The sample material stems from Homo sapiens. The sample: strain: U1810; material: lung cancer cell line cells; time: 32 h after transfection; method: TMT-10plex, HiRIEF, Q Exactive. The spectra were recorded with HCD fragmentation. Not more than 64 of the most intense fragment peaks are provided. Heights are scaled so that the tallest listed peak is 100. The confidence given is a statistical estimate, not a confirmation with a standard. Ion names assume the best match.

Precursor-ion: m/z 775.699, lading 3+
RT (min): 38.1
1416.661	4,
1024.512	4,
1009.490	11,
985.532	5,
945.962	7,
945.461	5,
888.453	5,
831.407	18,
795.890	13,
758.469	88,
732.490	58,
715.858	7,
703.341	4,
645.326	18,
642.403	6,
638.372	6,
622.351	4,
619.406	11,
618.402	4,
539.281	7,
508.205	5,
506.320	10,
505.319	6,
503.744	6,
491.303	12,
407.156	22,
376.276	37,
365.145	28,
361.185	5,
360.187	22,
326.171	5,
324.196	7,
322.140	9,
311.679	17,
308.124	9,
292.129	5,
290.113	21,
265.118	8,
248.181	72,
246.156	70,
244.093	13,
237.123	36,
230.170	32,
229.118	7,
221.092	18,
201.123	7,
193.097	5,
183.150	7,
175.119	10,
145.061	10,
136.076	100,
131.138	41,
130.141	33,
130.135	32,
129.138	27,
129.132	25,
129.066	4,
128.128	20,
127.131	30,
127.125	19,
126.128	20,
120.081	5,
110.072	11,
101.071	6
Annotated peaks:
* 360.187 = y6(2+)
* 645.326 = y11(2+)
* 795.890 = y14(2+) +SVD
* 831.407 = y15(2+) +A
* 945.461 = y17(2+) +DL
* 1009.490 = y19(2+) +GA
* 145.061 = b1 +[+43.0058]-T
* 308.124 = b2 +Y
* 365.145 = b3 +G
* 290.113 = b2-18
* 244.093 = internal GAD
* 292.129 = internal YGA
* 407.156 = internal YGAD
* 101.071 = immonium Q
* 110.072 = immonium H
* 120.081 = immonium F
* 136.076 = immonium Y
* 945.962 = y17(2+)+i
Suggested sequence: [+43.0058]-TYGADLASVDFQHASEDARKT (fairly confident)
PTMs: carbamylation on the N-terminus; Calculated monoisotopic mass: 2324.0669 Da; Explained intensity: 27%; Source protein: Leukocyte elastase inhibitor (SERPINB1, P30740); Protein's organism: Homo sapiens; Measured neutral mass: 2324.075 Da